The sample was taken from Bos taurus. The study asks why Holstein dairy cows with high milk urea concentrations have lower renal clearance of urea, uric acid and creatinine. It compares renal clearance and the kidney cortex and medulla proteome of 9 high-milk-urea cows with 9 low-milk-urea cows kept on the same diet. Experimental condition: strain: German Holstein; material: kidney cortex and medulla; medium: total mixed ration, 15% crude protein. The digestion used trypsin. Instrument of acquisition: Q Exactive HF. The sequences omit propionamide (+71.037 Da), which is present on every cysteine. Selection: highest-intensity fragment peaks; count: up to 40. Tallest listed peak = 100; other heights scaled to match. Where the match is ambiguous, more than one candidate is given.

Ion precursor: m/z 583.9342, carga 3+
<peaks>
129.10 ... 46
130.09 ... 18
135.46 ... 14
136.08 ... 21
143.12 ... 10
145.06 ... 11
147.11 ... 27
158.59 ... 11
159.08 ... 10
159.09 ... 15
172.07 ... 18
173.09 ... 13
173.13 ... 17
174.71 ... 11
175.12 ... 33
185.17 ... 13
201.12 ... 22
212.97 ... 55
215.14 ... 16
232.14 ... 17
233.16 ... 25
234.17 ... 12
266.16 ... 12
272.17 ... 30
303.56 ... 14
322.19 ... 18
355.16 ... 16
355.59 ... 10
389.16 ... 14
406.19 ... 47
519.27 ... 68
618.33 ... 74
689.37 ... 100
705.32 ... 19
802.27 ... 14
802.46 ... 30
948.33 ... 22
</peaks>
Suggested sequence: DGDNSMAQELAVLCGR
Confidence in the match: fairly high, 90%
Also possible: n/a
Calculated mass: 1748.7822 Da; Intensity explained: 47%; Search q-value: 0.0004; Protein match: Cubilin (CUBN, F1MKV7); Residues: 2038-2053; Organism: Bos taurus; Order not shown by the fragments: D1-E9
Fragment ions:
689.37	y6
618.33	y5
519.27	y4
406.19	y3
175.12	y1
802.46	y7
948.33	b9
232.14	y2
389.16	y3-17
802.27	b8-17
145.06	a2